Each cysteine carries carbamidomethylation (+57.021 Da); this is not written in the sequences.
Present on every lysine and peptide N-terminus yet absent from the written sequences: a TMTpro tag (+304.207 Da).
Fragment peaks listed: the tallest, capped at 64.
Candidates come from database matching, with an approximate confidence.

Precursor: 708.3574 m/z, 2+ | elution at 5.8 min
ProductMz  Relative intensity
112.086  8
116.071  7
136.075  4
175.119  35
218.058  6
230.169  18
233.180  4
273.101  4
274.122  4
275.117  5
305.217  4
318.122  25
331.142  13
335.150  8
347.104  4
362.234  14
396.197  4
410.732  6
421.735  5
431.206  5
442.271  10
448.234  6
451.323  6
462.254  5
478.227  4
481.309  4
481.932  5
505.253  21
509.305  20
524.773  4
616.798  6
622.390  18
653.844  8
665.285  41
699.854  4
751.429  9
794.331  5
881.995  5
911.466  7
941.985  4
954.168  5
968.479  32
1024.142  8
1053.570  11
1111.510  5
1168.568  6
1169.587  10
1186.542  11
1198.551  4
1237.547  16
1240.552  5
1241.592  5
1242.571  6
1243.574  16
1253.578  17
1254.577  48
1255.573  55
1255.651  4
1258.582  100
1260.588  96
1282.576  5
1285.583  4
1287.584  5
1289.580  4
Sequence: GFLECGICR
Certainty: secure
Modified residues: only the fixed ones; Formula: C54[13C]7H99N15[15N]2O17S2; Error: -1.4 ppm; Share of listed intensity explained: 33%; Bonds covered: 8 of 8; Order taken from the database: none
Ions assigned: 112.086 imm. R-NH3, 175.119 y1, 318.122 y2-NH3, 331.142 int(CGI), 335.150 y2, 347.104 int(ECG), 362.234 b1, 431.206 y3-NH3, 448.234 y3, 481.309 a2, 505.253 y4, 509.305 b2, 622.390 b3, 665.285 y5, 699.854 precursor-NH3++, 751.429 b4, 794.331 y6, 911.466 b5, 968.479 b6, 1241.592 b8

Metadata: The biological material was derived from Homo sapiens. Conditions of this sample: run type: fraction series; material: spinal cord tissue; extract: high-pH reversed-phase peptide fraction; fraction: 87. Proteins were subjected to digestion with trypsin. Fragmentation: HCD; instrument: Orbitrap Astral.